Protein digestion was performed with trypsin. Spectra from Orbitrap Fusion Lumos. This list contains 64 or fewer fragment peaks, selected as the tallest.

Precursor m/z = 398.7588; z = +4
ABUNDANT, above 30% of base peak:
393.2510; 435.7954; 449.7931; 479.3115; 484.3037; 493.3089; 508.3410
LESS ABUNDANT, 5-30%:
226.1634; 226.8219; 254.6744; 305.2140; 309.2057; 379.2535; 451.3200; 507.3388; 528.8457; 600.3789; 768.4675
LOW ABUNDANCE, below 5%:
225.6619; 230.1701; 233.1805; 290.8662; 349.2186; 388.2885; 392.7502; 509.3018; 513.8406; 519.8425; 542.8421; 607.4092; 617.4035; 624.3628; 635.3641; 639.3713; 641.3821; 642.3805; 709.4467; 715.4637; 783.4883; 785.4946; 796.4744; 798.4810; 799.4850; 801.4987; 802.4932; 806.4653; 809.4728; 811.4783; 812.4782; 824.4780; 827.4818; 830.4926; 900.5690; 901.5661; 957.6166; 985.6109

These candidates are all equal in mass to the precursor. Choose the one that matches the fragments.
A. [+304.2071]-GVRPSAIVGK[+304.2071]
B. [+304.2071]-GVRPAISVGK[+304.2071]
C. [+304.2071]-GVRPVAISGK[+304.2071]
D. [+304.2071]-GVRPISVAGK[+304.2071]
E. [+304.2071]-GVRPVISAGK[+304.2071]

[+304.2071]-GVRPAISVGK[+304.2071], listed as B.

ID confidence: very strong
Labelled peaks: 226.1634 y1++ | 254.6744 y2++ | 305.2140 intact tag | 309.2057 b3++ | 349.2186 b4-NH3++ | 393.2510 b5++ | 449.7931 b6++ | 451.3200 y1 | 484.3037 b7-H2O++ | 493.3089 b7++ | 508.3410 y2 | 542.8421 b8++ | 600.3789 b3-NH3 | 607.4092 y3 | 617.4035 b3 | 768.4675 b5-NH3 | 785.4946 b5 | 957.6166 a7 | 985.6109 b7